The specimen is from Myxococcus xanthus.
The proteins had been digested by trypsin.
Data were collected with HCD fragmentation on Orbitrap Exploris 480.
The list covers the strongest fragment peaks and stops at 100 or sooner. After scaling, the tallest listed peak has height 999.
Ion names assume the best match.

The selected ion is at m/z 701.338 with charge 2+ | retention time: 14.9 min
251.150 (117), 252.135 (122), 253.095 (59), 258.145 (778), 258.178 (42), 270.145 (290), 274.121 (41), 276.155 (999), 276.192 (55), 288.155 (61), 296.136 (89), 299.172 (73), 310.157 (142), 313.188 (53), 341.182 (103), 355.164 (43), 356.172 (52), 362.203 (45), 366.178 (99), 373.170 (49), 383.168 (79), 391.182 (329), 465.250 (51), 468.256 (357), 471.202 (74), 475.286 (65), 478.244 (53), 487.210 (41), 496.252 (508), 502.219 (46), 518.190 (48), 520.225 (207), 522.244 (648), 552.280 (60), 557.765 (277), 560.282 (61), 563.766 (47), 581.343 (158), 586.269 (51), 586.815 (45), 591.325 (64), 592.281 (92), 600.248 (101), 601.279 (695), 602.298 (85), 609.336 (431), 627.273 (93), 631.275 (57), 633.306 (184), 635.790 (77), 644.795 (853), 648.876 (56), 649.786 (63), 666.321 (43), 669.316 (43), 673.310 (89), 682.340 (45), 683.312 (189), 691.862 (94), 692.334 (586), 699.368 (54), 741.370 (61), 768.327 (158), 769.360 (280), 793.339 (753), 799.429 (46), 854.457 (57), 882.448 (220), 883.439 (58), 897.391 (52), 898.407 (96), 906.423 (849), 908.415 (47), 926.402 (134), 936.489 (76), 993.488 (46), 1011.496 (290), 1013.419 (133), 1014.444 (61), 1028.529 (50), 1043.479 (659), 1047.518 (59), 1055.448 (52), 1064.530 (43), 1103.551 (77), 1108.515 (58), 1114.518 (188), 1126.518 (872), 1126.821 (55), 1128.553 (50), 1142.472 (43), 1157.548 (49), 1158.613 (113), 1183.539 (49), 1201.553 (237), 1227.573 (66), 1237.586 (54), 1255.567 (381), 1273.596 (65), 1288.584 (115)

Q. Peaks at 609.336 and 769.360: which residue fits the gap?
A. A residue mass of 160.031, that of cysteine (C) with carbamidomethylation, matches the observed gap of 160.024.

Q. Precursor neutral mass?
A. Neutral mass: 1400.661 Da; formula: (m/z − 1.00728) × 2.

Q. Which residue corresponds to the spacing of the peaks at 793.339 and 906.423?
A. Measured gap 113.084 versus residue mass 113.084: a match to leucine or isoleucine (L/I).

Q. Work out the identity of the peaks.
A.
276.155: y(2) +EK
391.182: y(3) +D
520.225: y(4) +E
633.306: y(5) +L
793.339: y(6) +C(+57.02)
906.423: y(7) +L
1043.479: y(8) +H
522.244: y(8)^2
1114.518: y(9) +A
557.765: y(9)^2
1201.553: y(10) +S
601.279: y(10)^2
1288.584: y(11) +S
644.795: y(11)^2
288.155: b(3) +LSS
496.252: b(5) +AH
609.336: b(6) +L
769.360: b(7) +C(+57.02)
882.448: b(8) +L
1011.496: b(9) +E
1126.518: b(10) +D
563.766: b(10)^2
1255.567: b(11) +E
258.145: y(2)-H2O
373.170: y(3)-H2O
502.219: y(4)-H2O
1183.539: y(10)-H2O
635.790: y(11)-H2O^2
270.145: b(3)-H2O
341.182: b(4)-H2O
478.244: b(5)-H2O
591.325: b(6)-H2O
993.488: b(9)-H2O
1108.515: b(10)-H2O
468.256: a(5)
581.343: a(6)
741.370: a(7)
854.457: a(8)
1227.573: a(11)
692.334: p-H2O^2
251.150: int(HL)
274.121: int(LC(+57.02))
296.136: int(SAH)
383.168: int(SSAH)
518.190: int(C(+57.02)LED)

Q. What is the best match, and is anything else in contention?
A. LSSAHLC(+57.02)LEDEK
Assignment confidence: 99%
Alternative assignments: none

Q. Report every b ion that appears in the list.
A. b3, b5, b6, b7, b8, b9, b10 and b11.

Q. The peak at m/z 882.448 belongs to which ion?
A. Peak at m/z 882.448, assigned b(8): the first 8 residues (LSSAHLCL), charge 1+.

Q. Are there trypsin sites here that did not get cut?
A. Zero missed sites.